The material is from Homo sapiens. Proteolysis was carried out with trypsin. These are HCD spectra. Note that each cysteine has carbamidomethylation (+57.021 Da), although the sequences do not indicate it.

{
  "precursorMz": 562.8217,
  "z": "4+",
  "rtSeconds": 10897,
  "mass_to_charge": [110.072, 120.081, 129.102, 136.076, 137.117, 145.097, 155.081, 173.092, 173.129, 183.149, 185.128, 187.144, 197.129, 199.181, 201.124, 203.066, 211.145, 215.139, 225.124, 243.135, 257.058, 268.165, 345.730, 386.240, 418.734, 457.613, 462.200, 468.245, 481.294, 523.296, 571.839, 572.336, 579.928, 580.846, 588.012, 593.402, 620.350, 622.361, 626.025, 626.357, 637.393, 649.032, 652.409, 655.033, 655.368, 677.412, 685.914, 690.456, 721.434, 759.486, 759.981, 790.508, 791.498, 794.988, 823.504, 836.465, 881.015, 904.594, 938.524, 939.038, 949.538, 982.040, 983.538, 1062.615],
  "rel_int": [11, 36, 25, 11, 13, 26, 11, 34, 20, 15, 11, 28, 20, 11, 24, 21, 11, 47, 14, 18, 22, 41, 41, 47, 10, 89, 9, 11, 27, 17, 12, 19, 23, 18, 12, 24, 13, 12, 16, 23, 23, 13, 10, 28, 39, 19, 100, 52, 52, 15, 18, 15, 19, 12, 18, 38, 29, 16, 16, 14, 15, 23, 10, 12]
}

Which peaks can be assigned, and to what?
145.097 -> y3++, 386.240 -> y4+, 523.296 -> y5+, 622.361 -> y6+, 721.434 -> y7+, 836.465 -> y8+, 418.734 -> y8++, 949.538 -> y9+, 1062.615 -> y10+, 652.409 -> y12++, 759.486 -> y14++, 794.988 -> y15++, 823.504 -> y16++, 881.015 -> y17++, 938.524 -> y18++, 626.025 -> y18+++, 982.040 -> y19++, 655.033 -> y19+++, 173.092 -> b2+, 129.102 -> y1-H2O+, 201.124 -> y2-NH3+, 155.081 -> b2-H2O+, 268.165 -> b3-H2O+, 110.072 -> imm(H), 626.357 -> y18+++ 13C, 655.368 -> y19+++ 13C, 759.981 -> y14++ 13C

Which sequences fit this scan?
* ATISN(+0.98)DGATILKLLDVVHPAAK (secure, 98%)

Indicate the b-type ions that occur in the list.
b2.

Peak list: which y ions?
y3, y4, y5, y6, y7, y8, y9, y10, y12, y14, y15, y16, y17, y18 and y19.

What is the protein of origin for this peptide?
T-complex protein 1 subunit eta (CCT7, Q99832), residues 56 to 77.

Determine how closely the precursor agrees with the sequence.
The theoretical m/z is 562.8191, which gives an error of +4.6 ppm.